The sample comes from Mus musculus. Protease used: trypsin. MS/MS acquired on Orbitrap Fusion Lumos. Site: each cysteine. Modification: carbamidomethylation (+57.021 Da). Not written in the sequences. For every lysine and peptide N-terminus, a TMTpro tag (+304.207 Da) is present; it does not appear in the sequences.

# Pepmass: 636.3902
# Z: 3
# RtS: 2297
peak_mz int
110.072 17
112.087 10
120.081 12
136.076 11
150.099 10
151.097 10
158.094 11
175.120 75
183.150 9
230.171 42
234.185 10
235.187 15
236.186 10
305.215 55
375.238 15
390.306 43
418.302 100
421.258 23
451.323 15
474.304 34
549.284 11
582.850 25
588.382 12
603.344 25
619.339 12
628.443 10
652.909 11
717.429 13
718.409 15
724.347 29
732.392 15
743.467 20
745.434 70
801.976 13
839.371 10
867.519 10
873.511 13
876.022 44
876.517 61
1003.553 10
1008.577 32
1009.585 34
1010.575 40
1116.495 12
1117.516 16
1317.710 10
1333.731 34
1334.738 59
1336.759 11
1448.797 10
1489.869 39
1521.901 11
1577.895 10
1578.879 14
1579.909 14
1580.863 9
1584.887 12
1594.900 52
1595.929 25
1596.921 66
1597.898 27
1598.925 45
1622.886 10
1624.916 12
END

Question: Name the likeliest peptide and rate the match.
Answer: LPIDKEEVSLR, probability 0.99

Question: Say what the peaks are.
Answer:
  112.087 R-NH3 immonium
  158.094 y(1)-NH3
  175.120 y(1)
  305.215 whole tag
  375.238 y(3)
  390.306 a(1)
  418.302 b(1)
  474.304 y(4)
  582.850 y(7)++
  588.382 b(5)++
  603.344 y(5)
  628.443 b(3)
  652.909 b(6)++
  717.429 b(7)++
  732.392 y(6)
  743.467 b(4)
  745.434 y(10)++
  801.976 b(9)-NH3++
  1489.869 y(10)

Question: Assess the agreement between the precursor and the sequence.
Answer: By calculation the m/z is 636.3868, which means an error of +5.4 ppm.

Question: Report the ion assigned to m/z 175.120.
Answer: The ion y(1) accounts for m/z 175.120: the last residue (R), charge 1+.